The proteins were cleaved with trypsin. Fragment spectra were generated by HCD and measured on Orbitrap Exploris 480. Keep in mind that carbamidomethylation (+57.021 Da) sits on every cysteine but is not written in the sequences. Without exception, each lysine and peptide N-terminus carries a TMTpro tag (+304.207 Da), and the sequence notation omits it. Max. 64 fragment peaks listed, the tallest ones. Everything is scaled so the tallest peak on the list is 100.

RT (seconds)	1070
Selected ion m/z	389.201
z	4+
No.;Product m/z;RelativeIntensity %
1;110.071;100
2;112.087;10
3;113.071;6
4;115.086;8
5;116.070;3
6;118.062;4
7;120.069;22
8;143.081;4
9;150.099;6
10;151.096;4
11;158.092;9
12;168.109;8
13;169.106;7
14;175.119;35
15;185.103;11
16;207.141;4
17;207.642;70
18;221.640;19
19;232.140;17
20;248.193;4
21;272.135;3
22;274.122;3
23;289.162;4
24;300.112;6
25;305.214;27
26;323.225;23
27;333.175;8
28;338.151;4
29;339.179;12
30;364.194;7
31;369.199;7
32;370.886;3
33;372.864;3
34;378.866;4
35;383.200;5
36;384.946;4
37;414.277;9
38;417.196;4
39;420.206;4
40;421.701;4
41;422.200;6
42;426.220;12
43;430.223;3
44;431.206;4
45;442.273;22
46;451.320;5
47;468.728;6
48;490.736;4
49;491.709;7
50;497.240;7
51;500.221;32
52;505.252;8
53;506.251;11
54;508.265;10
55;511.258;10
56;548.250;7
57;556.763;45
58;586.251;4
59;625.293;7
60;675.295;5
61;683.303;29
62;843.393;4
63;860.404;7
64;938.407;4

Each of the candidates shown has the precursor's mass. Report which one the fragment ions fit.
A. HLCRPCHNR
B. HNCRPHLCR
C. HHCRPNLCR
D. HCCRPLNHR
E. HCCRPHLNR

Select A (HLCRPCHNR). Matches among the b and y ions: 10 for A, 4 for B, 4 for C, 5 for D and 5 for E.

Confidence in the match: confident
Peaks accounted for: y1 = 175.119, y2 = 289.162, y3 = 426.220, y4 = 586.251, y5 = 683.303, y6++ = 420.206, y7++ = 500.221, y8++ = 556.763, b1 = 442.273, b1++ = 221.640, y1-NH3 = 158.092, y2-NH3 = 272.135, y7-NH3++ = 491.709, y8-NH3++ = 548.250, a1 = 414.277, precursor-NH3++++ = 384.946, internal LC = 274.122, internal LCR = 430.223, imm(H) = 110.071, imm(R-NH3) = 112.087, intact tag = 305.214